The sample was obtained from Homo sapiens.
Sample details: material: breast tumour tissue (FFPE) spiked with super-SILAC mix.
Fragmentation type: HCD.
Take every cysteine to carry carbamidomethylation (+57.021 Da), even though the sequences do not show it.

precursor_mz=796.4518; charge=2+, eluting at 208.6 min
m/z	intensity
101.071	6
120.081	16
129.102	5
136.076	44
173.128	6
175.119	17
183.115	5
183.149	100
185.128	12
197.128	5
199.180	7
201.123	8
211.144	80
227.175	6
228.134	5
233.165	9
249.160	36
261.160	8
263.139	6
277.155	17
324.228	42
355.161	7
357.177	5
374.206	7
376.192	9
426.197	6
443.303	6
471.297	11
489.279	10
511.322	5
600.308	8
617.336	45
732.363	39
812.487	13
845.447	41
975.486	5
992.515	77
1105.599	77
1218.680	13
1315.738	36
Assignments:
y1: 175.119
y3: 376.192
y4: 489.279
y5: 617.336
y6: 732.363
y7: 845.447
y8: 992.515
y9: 1105.599
y10: 1218.680
y11: 1315.738
b2: 277.155
b3: 374.206
y5-NH3: 600.308
y8-NH3: 975.486
a2: 249.160
LS-CO internal: 173.128
LP-CO internal: 183.149
IL-CO internal: 199.180
LS internal: 201.123
LP internal: 211.144
IL internal: 227.175
LF-CO internal: 233.165
LF internal: 261.160
LPI internal: 324.228
IDQ internal: 357.177
PILF internal: 471.297
Q immonium: 101.071
F immonium: 120.081
Y immonium: 136.076
Candidate peptides: {"YLPILFIDQLSNR": "99%"}
Mods: none | Formula: C75H118N18O20 | Error: +7.6 ppm | Explained intensity: 91% | Protein's organism: Homo sapiens | Precursor neutral mass: 1590.889 Da | Order not fixed by the main ion series: Y1-L2, S11-N12